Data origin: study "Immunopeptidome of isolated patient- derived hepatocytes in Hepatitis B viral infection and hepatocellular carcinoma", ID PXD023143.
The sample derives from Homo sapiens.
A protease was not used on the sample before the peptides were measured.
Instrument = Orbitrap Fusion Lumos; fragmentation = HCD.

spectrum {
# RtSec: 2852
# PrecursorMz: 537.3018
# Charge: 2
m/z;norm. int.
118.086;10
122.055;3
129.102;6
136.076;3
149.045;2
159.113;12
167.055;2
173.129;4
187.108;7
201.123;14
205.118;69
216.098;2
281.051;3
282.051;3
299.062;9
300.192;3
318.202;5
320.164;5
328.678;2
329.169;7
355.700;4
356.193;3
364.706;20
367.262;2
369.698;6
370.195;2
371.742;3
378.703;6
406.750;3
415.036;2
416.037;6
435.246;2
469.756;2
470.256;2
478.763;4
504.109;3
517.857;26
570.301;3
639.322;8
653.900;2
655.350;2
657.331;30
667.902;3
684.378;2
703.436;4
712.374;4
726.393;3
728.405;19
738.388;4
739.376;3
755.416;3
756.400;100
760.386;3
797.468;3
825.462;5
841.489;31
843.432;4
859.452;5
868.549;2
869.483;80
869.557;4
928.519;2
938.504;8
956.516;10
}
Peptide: TPRTNSVISV
How sure: 85%
Also possible: NRIDASVLSV, 15%
Calculated monoisotopic mass: 1072.5877 Da; Cleavages seen: 5 of 9; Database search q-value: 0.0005; Protein match: Rho GTPase-activating protein 7 (DLC1, Q96QB1); Location: 615-624; Taxon: Homo sapiens; Neutral mass: 1072.589 Da; Residues whose order the peaks leave open: T1-N5
Fragment assignments, assuming the first: 118.086 = y1, 173.129 = internal-IS-CO, 187.108 = y2-H2O, 201.123 = internal-IS, 205.118 = y2, 216.098 = internal-TN, 300.192 = y3-H2O, 318.202 = y3, 320.164 = b6-H2O²⁺, 329.169 = b6²⁺, 369.698 = b7-H2O²⁺, 378.703 = b7²⁺, 435.246 = b8²⁺, 469.756 = b9-H2O²⁺, 470.256 = b9-H2O²⁺ 13C, 478.763 = b9²⁺, 570.301 = b5, 639.322 = b6-H2O, 655.350 = internal-PRTNSV, 657.331 = b6, 728.405 = a7, 738.388 = b7-H2O, 739.376 = b7-NH3, 756.400 = b7, 841.489 = a8, 869.483 = b8, 928.519 = a9, 938.504 = b9-H2O, 956.516 = b9